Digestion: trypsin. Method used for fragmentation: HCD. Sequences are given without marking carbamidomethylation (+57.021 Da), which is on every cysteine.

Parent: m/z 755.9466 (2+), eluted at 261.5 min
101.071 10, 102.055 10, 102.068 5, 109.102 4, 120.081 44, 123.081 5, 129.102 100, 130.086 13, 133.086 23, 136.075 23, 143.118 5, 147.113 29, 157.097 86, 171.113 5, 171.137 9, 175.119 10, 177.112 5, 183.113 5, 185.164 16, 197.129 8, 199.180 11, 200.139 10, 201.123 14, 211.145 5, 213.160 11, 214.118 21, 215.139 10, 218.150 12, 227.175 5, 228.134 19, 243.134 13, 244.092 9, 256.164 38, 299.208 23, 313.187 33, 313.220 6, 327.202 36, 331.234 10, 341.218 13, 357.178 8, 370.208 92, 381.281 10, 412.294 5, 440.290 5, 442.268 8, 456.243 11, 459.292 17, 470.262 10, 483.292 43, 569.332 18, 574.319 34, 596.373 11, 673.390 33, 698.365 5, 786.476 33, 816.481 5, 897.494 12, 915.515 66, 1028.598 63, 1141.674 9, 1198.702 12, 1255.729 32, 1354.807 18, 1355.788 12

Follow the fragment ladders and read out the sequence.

Converting the precursor at m/z 755.9466 (2+) to neutral mass gives 1509.879 Da.

y series, read from the C-terminus, starting from water plus a proton (19.018):
y1 147.113: +128.095 = K
y2 218.150: +71.037 = A
y3 331.234: +113.084 = L/I
y4 459.292: +128.058 = Q
y5 574.319: +115.027 = D
y6 673.390: +99.071 = V
y7 786.476: +113.086 = L/I
y8 915.515: +129.039 = E
y9 1028.598: +113.083 = L/I
y10 1141.674: +113.076 = L/I
y11 1198.702: +57.028 = G
y12 1255.729: +57.027 = G
From the final y ion to the whole peptide (MH+): 255.16 = a gap that fits R + V (order open)

With a proton (1.007) as the starting point, the b ladder from the N-terminus reads:
b? 157.097: +156.090 = a gap that fits R, or G + V (order open)
b? 256.164: +99.067 = V
b? 313.187: +57.023 = G
b? 370.208: +57.021 = G
b? 483.292: +113.084 = L/I
b? 596.373: +113.081 = L/I

The steps fix [gap 156.090]VGGLLELVDQLAK, where a mass stands for residues that they leave open. Leu and Ile weigh the same, so both are written L.

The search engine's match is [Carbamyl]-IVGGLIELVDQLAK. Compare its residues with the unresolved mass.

156.090 Da is [Carbamyl]-I, whose residues add up to 156.090.
Total: 1509.877 Da calculated, 1509.879 Da from the precursor.

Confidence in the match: 0.99
Fragment ions:
129.102,a1
370.208,b4
157.097,b1
915.515,y8
1028.598,y9
483.292,b5
256.164,b2
327.202,VGGL internal
574.319,y5
313.187,b3
786.476,y7
673.390,y6
1255.729,y12
147.113,y1
214.118,VGG internal
228.134,GGL internal
459.292,y4
185.164,LV-CO internal
201.123,y2-NH3
243.134,IE internal
130.086,y1-NH3
341.218,GGLI internal
218.150,y2
1198.702,y11
456.243,LVDQ internal
213.160,LV internal
596.373,b6
199.180,LI-CO internal
102.055,Imm-E
200.139,y2-H2O
331.234,y3
215.139,IE-CO internal
101.071,Imm-Q
1141.674,y10
244.092,DQ internal
442.268,y4-NH3
357.178,DQL internal
171.113,GL internal
227.175,LI internal
143.118,GL-CO internal